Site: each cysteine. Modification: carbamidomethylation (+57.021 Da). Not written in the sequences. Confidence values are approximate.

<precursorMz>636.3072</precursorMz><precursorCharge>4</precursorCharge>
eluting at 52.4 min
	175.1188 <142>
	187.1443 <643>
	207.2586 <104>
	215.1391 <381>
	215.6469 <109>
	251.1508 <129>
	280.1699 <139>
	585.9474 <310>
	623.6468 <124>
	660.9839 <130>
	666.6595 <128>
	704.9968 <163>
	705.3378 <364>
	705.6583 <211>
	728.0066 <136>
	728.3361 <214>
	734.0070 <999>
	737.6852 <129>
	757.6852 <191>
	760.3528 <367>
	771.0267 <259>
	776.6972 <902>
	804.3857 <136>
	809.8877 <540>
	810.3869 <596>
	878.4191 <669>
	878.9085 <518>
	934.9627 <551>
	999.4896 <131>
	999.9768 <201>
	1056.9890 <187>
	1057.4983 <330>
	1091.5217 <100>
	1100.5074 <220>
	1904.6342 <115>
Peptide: ITGASN(+0.98)ELHVEETEQQSEEVRR (prob. 90%)
Modified residues: deamidation on N6
Theoretical neutral mass: 2541.1943 Da
Matched intensity: 80%
From protein: CAHS16 (RvY_18645-1, A0A1D1W6J1)
Protein positions: 77-98
Observed mass: 2541.200 Da
Matched peaks:
- y1, 175.1188
- a2, 187.1443
- b2, 215.1391
- y3 2+, 215.6469
- internal-LH, 251.1508
- y4 2+, 280.1699
- y14 3+, 585.9474
- y15 3+, 623.6468
- y16 3+, 666.6595
- y17 3+, 704.9968
- y17 3+ M+1, 705.3378
- y18 3+, 734.0070
- y19 3+, 757.6852
- y12 2+, 760.3528
- y20 3+, 776.6972
- y13 2+, 809.8877
- y21 3+, 810.3869
- y14 2+, 878.4191
- y15 2+, 934.9627
- y16 2+, 999.4896
- y17 2+, 1056.9890
- y17 2+ M+1, 1057.4983
- y18-H2O 2+, 1091.5217
- y18 2+, 1100.5074

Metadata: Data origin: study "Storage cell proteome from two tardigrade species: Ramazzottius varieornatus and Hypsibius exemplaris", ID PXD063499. Species listed for the study: Ramazzottius varieornatus and Hypsibius exemplaris. The sample: material: storage cells; treatment: starved 48 h. Peptides were produced with trypsin as the protease. Precursors were fragmented using HCD; instrument: Orbitrap Exploris 480.